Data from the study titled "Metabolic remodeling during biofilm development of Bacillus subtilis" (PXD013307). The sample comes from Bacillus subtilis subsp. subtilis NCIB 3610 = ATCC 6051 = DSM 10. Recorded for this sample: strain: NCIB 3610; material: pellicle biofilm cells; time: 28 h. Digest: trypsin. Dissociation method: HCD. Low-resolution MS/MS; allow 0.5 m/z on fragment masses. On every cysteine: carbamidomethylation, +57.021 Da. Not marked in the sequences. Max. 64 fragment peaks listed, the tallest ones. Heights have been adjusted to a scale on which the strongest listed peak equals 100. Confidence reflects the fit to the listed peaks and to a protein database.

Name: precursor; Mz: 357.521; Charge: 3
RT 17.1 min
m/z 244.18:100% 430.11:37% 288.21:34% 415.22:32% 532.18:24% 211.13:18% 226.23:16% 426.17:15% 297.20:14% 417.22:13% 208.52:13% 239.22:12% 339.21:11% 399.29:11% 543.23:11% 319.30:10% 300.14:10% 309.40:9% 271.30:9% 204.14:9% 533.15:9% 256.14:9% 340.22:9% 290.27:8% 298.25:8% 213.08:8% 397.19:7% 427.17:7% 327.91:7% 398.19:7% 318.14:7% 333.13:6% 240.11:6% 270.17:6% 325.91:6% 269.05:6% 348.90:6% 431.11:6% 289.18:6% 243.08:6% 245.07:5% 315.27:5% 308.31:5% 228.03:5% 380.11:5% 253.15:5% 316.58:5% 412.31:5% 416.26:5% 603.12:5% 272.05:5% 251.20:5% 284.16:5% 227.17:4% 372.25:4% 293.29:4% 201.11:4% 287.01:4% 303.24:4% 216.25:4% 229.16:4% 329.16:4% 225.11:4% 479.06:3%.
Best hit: DPDSIKPGNK
Match probability: 0.99
PTMs: none
Calculated monoisotopic mass: 1069.5404 Da
Intensity explained: 31%
Bonds covered: 3 of 9
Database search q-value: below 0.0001
From protein: Cytochrome c oxidase subunit 2 (ctaC, P24011)
Protein positions: 319-328
Peak assignments:
213.08	b_2
244.18	y_2-NH3
300.14	a_3 or y_3-H2O
318.14	y_3
415.22	y_4 or b_4
430.11	y_8++
543.23	y_5